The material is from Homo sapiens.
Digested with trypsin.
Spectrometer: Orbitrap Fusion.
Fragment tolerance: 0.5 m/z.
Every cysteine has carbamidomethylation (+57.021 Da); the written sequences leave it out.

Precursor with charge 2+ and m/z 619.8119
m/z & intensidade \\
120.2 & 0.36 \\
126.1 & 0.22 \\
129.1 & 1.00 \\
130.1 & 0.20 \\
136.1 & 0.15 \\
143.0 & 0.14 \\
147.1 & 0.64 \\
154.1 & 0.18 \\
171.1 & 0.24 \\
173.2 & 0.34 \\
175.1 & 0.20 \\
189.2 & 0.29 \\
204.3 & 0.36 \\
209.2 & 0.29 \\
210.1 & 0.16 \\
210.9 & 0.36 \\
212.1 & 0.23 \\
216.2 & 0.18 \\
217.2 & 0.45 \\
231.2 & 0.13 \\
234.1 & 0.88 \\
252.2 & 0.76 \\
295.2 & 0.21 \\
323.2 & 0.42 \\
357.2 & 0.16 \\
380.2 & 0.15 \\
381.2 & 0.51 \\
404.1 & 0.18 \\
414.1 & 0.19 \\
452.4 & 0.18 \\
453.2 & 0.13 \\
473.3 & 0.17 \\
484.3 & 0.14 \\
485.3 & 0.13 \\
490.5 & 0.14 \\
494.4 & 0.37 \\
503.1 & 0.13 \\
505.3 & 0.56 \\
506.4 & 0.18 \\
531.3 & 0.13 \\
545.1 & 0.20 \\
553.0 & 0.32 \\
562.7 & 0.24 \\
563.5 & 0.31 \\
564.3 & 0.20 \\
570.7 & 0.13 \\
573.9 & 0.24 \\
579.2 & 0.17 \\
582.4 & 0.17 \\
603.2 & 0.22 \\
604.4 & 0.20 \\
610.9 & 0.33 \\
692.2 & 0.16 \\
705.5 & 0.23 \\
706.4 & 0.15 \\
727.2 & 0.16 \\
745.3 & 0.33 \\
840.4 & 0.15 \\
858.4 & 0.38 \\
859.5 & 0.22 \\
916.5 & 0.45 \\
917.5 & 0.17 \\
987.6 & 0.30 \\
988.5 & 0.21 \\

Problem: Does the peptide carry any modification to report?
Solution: Negative.

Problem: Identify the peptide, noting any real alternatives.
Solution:
#1 GGHAGTTYIFSK	near certain, 99%

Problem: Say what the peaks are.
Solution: 129.1 [y1-H2O], 234.1 [y2], 252.2 [b3], 147.1 [y1], 381.2 [y3], 916.5 [y8], 217.2 [y2-NH3], 323.2 [b4], 858.4 [b9], 494.4 [y4 or y9++], 120.2 [Imm-F], 610.9 [prec-H2O++], 745.3 [b8], 987.6 [y9], 859.5 [y7], 295.2 [a4], 988.5 [y9 13C], 582.4 [b7 or y11-H2O++], 917.5 [y8 13C], 840.4 [b9-H2O], 380.2 [b5], 136.1 [Imm-Y]